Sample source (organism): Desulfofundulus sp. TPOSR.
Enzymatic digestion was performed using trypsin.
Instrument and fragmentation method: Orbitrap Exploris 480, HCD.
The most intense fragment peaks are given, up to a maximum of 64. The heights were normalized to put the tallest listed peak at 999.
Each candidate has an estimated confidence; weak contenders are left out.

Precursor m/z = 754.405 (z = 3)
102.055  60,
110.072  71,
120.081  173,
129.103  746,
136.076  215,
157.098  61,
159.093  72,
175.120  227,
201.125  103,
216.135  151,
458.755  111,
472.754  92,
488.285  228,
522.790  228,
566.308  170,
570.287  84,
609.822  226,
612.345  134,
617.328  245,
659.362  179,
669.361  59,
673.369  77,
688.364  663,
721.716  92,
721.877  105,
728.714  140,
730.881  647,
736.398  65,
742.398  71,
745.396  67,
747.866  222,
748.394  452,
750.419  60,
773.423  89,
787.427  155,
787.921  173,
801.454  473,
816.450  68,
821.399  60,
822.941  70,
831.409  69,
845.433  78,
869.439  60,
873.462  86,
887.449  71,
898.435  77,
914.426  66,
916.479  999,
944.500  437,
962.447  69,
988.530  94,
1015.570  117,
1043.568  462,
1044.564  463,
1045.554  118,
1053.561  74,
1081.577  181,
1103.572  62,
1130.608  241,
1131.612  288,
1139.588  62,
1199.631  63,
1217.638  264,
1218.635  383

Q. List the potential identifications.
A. VGEGGRLFGAVSSKDIAEALER (prob. 0.99)

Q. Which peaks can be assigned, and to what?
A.
- y1, 175.12
- y4, 488.29
- y5, 617.33
- y6, 688.36
- y7, 801.45
- y8, 916.48
- y9, 1044.56
- y9++, 522.79
- y10, 1131.61
- y10++, 566.31
- y11, 1218.64
- y11++, 609.82
- y12++, 659.36
- y19++, 988.53
- y21++, 1081.58
- b2, 157.10
- b7, 669.36
- b8, 816.45
- b9, 873.46
- b10, 944.50
- b10++, 472.75
- b11, 1043.57
- b12, 1130.61
- b13, 1217.64
- b14++, 673.37
- b15++, 730.88
- b16++, 787.43
- b17++, 822.94
- y15-H2O++, 787.92
- b13-H2O, 1199.63
- b15-H2O++, 721.88
- a2, 129.10
- a11, 1015.57
- precursor-H2O+++, 748.39
- int SK, 216.14
- E immonium, 102.06
- F immonium, 120.08

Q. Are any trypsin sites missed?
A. It contains 2, located after R6 and K14.

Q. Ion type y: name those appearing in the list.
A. y1, y4, y5, y6, y7, y8, y9, y10, y11, y12, y19 and y21.

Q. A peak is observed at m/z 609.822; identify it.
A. m/z 609.822 is y11++: the last 11 residues (SSKDIAEALER), charge 2+.